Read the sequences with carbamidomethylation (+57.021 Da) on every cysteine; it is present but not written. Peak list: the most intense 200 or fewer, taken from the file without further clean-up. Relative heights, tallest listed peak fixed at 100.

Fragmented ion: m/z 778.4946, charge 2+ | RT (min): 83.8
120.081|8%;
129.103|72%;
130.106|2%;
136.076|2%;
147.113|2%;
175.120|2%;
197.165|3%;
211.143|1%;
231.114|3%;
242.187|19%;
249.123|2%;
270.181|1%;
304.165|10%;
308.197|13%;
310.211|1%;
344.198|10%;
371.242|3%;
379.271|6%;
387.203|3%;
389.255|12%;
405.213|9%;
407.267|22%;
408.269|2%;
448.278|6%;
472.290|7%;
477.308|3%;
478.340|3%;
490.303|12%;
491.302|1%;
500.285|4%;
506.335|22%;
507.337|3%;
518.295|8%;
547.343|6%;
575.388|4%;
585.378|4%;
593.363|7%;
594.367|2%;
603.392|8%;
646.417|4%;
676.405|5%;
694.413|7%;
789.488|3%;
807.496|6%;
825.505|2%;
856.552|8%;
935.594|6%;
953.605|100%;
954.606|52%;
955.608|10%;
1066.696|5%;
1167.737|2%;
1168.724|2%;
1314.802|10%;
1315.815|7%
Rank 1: LKFTIPPLVVSTLK
Estimated probability: 0.99
Next best: none
Precursor error: -0.2 ppm
Intensity explained: 83%
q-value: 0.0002
Observed mass: 1554.975 Da
Residues whose order the peaks leave open: L1-K2, P7-L8, S11-L13
Assigned peaks:
120.081 imm(F)
129.103 y1-H2O
130.106 y1-H2O M+1
147.113 y1
211.143 internal IP
231.114 internal FT-H2O
242.187 b2
249.123 internal FT
308.197 internal IPP
310.211 internal PLV
371.242 b3-H2O
389.255 b3
407.267 internal PPLV
408.269 internal PPLV M+1
448.278 y4
472.290 b4-H2O
477.308 y9²⁺
490.303 b4
491.302 b4 M+1
506.335 internal PPLVV
507.337 internal PPLVV M+1
547.343 y5
585.378 b5-H2O
593.363 internal PPLVVS
594.367 internal PPLVVS M+1
603.392 b5
646.417 y6
856.552 y8
935.594 y9-H2O
953.605 y9
954.606 y9 M+1
955.608 y9 M+2
1066.696 y10
1167.737 y11
1314.802 y12
1315.815 y12 M+1

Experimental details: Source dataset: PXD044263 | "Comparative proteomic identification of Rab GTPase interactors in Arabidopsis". Taxonomy: Arabidopsis thaliana. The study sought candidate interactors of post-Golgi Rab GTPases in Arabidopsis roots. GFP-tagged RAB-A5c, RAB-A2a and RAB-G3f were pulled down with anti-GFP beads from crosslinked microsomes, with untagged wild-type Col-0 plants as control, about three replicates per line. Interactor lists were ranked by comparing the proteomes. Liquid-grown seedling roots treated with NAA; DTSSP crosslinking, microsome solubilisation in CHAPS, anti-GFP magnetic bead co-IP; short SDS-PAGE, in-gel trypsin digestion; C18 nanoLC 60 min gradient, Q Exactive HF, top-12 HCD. Experimental condition: strain: Col-0; material: roots; treatment: naphthyl acetic acid; dose: 5 µM; time: 3 days after treatment (17 days growth); medium: 0.3x Murashige and Skoog, 1% sucrose, liquid; extract: anti-GFP co-immunoprecipitation of crosslinked microsomes. Proteolysis: trypsin.